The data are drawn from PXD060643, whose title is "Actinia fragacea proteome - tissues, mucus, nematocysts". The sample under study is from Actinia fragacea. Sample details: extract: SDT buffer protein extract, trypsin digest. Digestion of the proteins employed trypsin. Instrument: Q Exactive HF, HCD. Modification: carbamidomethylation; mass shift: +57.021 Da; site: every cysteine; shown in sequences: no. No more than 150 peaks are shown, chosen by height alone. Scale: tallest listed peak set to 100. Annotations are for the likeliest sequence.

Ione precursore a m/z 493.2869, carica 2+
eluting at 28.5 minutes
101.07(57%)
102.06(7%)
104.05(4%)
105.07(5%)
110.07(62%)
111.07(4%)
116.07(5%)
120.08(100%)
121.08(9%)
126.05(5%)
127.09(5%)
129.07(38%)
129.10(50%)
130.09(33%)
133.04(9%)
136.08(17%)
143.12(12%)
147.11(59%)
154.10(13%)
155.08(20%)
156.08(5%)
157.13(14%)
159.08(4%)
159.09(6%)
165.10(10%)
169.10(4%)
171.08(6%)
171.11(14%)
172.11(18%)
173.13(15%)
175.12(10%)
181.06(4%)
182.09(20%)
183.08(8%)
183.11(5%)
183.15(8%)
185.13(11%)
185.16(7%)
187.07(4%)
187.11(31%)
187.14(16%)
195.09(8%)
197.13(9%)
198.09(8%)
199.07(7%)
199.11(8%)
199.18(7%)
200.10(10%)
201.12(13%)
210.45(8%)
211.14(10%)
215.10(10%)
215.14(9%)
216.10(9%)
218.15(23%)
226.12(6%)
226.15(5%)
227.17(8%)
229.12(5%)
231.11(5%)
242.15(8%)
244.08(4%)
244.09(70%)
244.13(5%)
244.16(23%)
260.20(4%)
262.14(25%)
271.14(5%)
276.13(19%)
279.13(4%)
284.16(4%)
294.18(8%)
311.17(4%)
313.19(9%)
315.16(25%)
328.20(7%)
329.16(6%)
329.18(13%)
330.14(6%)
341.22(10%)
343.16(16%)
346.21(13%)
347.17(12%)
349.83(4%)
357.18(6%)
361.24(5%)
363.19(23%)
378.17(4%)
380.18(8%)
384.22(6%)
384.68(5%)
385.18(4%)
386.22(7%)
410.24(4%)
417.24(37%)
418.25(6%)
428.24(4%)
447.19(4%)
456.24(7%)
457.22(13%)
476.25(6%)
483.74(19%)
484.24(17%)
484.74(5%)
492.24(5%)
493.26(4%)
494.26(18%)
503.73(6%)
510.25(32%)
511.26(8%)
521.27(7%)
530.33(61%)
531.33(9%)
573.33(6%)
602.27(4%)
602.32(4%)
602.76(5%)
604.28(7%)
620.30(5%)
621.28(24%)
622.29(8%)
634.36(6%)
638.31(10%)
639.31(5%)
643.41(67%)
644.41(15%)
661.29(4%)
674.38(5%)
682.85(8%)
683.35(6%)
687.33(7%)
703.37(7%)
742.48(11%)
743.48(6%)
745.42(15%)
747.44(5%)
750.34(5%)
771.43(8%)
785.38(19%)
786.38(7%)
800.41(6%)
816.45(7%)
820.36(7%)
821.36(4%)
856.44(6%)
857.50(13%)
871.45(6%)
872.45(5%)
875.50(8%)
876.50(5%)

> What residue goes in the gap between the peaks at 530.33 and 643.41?
The gap comes to 113.08. The residue that fits is leucine or isoleucine (L/I), residue mass 113.08.

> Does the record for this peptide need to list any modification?
Modifications to report: none.

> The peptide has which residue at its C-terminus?
That is lysine (K).

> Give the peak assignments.
101.07 is a2, 129.07 is b2, 129.10 is y1-18, 130.09 is y1-17, 147.11 is y1, 201.12 is y2-17, 216.10 is a3, 218.15 is y2, 244.09 is b3, 271.14 is internal AQA, 313.19 is internal LAQ, 315.16 is a4, 328.20 is y3-18, 329.18 is y3-17, 343.16 is b4, 346.21 is y3, 384.22 is internal LAQA, 417.24 is y4, 418.25 is y4 iso1, 456.24 is b5, 530.33 is y5, 531.33 is y5 iso1, 643.41 is y6, 644.41 is y6 iso1, 742.48 is y7, 743.48 is y7 iso1, 857.50 is y8

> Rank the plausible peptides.
GADVILAQAK
Confidence: 99%

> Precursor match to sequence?
Calculation gives m/z 493.2875, hence an error of -1.2 ppm.

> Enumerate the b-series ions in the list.
b2, b3, b4 and b5.

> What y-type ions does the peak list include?
y1, y2, y3, y4, y5, y6, y7 and y8.

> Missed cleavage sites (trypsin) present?
Missed sites: 0.